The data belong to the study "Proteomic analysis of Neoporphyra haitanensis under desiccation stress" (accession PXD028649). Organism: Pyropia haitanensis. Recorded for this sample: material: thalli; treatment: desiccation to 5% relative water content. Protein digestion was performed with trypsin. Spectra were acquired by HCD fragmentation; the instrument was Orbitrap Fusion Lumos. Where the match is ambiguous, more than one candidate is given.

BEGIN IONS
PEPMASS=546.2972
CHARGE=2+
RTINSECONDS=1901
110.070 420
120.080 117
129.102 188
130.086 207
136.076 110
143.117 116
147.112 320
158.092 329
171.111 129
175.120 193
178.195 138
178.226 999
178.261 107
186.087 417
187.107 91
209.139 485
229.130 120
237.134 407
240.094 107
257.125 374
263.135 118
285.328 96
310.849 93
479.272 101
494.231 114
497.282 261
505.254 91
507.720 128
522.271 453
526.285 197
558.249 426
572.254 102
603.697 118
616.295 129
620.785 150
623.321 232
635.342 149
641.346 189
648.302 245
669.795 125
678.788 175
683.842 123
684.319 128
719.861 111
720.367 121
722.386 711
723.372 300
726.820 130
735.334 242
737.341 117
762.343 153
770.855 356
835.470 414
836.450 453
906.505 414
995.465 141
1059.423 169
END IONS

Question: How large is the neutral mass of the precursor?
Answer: Multiplying (m/z − 1.00728) by 2 gives a neutral mass of 1090.580 Da.

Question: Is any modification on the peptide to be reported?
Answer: The answer is no.

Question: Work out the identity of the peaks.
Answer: y1 175.120; y4 522.271; y6 722.386; y7 835.470; y8 906.505; b2 186.087; b3 257.125; a2 158.092; a3 229.130; Imm-Y 136.076

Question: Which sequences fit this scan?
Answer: NAALSLPSYR
Estimated probability: 99%
Runners-up: none

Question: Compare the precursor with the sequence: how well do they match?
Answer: The error is +2.5 ppm, given a calculated m/z of 546.2958.

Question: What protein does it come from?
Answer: Uncharacterized protein (I4F81_006604, A0ACC3C270, Pyropia yezoensis), residues 135 to 144; number of other genes with the same peptide: 1.

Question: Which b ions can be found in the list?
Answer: b2 and b3.

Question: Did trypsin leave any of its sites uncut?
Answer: Zero missed sites.